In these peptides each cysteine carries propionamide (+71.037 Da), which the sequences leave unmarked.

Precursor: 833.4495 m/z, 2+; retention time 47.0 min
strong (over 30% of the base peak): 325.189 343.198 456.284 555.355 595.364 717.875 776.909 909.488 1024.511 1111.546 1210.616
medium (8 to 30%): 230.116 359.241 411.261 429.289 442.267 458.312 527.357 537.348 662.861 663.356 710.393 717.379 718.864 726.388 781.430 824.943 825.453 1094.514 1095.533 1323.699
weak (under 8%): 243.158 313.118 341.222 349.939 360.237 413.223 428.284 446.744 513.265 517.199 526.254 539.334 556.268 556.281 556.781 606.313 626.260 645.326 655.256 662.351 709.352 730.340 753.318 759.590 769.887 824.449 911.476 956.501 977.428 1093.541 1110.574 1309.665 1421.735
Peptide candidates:
1. ITQLVSDQAN(+0.98)HVLAR, probability 0.99
Modified residues: deamidation on N10
Molecular formula: C71H120N22O24
Calculated mass: 1664.8846 Da
Matched intensity: 79%
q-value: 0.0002
From protein: Kinesin-like protein KIF21A (KIF21A, Q7Z4S6)
Neutral mass: 1664.884 Da
Explained peaks: 359.24 y3 | 458.31 y4 | 595.36 y5 | 710.39 y6 | 781.43 y7 | 909.49 y8 | 1024.51 y9 | 1111.55 y10 | 556.28 y10++ | 1210.62 y11 | 1323.70 y12 | 662.35 y12++ | 726.39 y13++ | 776.91 y14++ | 343.20 b3 | 456.28 b4 | 555.36 b5 | 956.50 b9 | 446.74 y8-NH3++ | 1093.54 y10-H2O | 1094.51 y10-NH3 | 717.38 y13-H2O++ | 717.88 y13-NH3++ | 325.19 b3-H2O | 537.35 b5-H2O | 645.33 b12-H2O++ | 428.28 a4 | 527.36 a5 | 824.45 prec-H2O++ | 824.94 prec-NH3++ | 442.27 int(TQLV) | 556.78 y10++ isotope

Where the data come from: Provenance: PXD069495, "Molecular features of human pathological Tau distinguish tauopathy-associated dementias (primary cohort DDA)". The biological material was derived from Homo sapiens. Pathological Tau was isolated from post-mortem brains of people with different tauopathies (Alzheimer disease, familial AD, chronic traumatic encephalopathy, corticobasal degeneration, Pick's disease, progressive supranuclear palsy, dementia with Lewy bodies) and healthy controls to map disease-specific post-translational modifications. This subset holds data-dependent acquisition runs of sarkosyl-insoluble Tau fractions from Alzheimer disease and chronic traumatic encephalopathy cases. The sample: material: cerebral cortex; clinical group: chronic traumatic encephalopathy; extract: sarkosyl-insoluble fraction. The digestion used trypsin. Measured on timsTOF Pro.